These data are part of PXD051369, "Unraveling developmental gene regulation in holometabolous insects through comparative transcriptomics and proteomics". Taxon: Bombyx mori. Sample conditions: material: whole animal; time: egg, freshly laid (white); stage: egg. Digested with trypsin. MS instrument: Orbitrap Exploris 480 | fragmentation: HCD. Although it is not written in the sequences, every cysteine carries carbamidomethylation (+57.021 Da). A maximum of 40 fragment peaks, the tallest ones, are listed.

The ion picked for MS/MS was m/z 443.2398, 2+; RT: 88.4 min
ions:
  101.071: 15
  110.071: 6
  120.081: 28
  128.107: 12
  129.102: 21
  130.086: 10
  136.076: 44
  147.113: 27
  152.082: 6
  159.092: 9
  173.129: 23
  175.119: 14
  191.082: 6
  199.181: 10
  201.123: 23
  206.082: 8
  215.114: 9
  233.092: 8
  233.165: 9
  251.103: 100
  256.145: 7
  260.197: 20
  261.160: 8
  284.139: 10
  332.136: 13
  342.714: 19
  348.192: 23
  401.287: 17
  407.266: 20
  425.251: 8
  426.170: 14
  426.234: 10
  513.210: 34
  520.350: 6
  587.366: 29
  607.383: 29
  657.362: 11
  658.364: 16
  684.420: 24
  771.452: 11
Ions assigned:
120.081 → Imm-F
129.102 → y1-18
130.086 → y1-17
136.076 → Imm-Y
147.113 → y1
251.103 → a2
260.197 → y2
348.192 → internal-SIF
407.266 → y3
520.350 → y4
607.383 → y5
Candidate: DYSIFLK
Match confidence: high, 99%
Also possible: none found
Elemental formula: C43H64N8O12
Protein match: Heat shock protein 75 kDa, mitochondrial (101737543, H9U397)
Position in protein: 435-441
Precursor neutral mass: 884.465 Da